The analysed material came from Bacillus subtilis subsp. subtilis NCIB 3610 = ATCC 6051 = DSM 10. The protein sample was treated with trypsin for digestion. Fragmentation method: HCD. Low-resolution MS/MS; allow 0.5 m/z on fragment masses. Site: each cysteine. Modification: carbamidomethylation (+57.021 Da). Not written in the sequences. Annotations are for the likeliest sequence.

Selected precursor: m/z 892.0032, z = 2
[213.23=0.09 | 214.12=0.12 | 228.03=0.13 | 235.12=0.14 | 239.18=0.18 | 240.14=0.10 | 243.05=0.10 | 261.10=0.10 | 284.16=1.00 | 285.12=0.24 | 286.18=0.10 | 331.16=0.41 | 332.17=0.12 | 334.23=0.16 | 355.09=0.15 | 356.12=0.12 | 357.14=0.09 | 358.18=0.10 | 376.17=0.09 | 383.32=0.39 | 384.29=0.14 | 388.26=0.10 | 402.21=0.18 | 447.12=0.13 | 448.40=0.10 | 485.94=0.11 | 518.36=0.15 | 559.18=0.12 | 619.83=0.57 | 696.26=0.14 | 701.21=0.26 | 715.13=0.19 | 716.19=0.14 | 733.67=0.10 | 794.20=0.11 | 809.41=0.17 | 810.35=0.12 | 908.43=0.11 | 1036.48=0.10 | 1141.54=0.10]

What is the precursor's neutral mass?
Using (m/z − 1.00728) × 2, the mass is 1781.992 Da.

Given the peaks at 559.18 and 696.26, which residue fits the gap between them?
The gap is 137.08, which matches histidine (H), residue mass 137.06.

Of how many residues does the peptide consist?
16 residues long.

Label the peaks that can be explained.
ion	m/z
y2-H2O	214.12
b3	284.16
y3	331.16
b4	383.32
b4 iso1	384.29
a5	518.36
y5	559.18
y11++	619.83
y6	696.26
y7	809.41
y8	908.43

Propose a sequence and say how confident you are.
GLLVYPTMVLHLDVGR [very strong]

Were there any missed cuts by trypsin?
It has none.